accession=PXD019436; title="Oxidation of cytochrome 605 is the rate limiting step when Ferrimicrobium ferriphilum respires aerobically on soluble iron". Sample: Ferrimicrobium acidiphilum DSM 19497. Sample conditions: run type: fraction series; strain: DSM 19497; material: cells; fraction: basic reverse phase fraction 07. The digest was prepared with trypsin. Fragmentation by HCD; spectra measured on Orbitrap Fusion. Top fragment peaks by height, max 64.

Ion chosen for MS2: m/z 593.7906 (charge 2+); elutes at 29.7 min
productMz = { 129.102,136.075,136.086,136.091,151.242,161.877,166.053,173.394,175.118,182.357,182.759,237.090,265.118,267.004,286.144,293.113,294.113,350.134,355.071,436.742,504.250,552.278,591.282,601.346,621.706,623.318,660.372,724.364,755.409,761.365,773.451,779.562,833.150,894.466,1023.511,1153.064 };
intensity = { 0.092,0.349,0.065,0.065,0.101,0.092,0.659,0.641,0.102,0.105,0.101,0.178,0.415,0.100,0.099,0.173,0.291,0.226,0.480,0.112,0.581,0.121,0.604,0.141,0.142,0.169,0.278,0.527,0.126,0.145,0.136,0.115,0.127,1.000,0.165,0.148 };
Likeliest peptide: YQ(+0.98)GLTAYVDR
Conf.: firm
Other contenders: none found
PTMs: deamidation on Q2
Formula: C53H79N13O18
Precursor mass error: +0.0 ppm
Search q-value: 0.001
Protein match: Sensory transduction protein RegX3 (regX32, A0A0D8FTM8)
Protein's organism: Ferrimicrobium acidiphilum
Measured neutral mass: 1185.567 Da
Peak labels:
y8+	894.466
y6+	724.364
a2+	265.118
immonium Y	136.075
b3+	350.134
b2+	293.113
y5+	623.318
y9+	1023.511
y4+	552.278
y1+	175.118